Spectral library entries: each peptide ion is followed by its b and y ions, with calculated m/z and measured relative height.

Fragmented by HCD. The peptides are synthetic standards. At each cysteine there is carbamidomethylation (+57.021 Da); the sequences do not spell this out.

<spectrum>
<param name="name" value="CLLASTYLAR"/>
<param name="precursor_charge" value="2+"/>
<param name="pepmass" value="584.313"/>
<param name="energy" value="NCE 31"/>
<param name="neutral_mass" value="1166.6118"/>
<mz_array>175.1190 274.1220 387.2061 458.2432 522.3035 545.2752 623.3511 646.3229 710.3832 781.4203 894.5043 1007.5884</mz_array>
<intensity_array>0.231 0.774 0.396 0.039 0.057 0.009 0.136 0.002 0.625 0.993 1.000 0.066</intensity_array>
<annotation>"y1" "b2" "b3" "b4" "y4" "b5" "y5" "b6" "y6" "y7" "y8" "y9"</annotation>
</spectrum>

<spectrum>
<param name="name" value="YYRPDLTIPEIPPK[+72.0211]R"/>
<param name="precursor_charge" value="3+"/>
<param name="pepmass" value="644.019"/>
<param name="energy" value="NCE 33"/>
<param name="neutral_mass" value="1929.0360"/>
<mz_array>175.1190 285.1739 327.1339 375.2350 454.7636 455.2269 472.2878 483.2350 569.3406 682.4246 695.3148 778.4114 808.3988 811.4672 908.5200 909.4465 1022.5306 1248.6259 1361.7100</mz_array>
<intensity_array>0.182 0.135 0.014 0.018 0.117 0.023 0.120 0.032 1.000 0.218 0.126 0.031 0.099 0.119 0.546 0.249 0.306 0.121 0.020</intensity_array>
<annotation>"y1" "y4(2+)" "b2" "y2" "y7(2+)" "b7(2+)" "y3" "b3" "y4" "y5" "b5" "b13(2+)" "b6" "y6" "y7" "b7" "b8" "b10" "b11"</annotation>
</spectrum>

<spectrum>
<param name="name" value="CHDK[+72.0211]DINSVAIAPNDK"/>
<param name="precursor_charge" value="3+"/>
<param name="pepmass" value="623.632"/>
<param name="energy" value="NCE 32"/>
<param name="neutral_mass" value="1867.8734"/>
<mz_array>147.1128 262.1397 329.1819 376.1827 414.2347 473.2354 514.7722 544.2725 657.3566 698.8299 728.3937 827.4622 914.4942 955.3938 1042.4258 1396.6526</mz_array>
<intensity_array>0.594 0.401 0.147 0.092 0.010 1.000 0.019 0.604 0.280 0.008 0.742 0.105 0.139 0.011 0.025 0.008</intensity_array>
<annotation>"y1" "y2" "y6(2+)" "y3" "y8(2+)" "y4" "y10(2+)" "y5" "y6" "b12(2+)" "y7" "y8" "y9" "b7" "b8" "b12"</annotation>
</spectrum>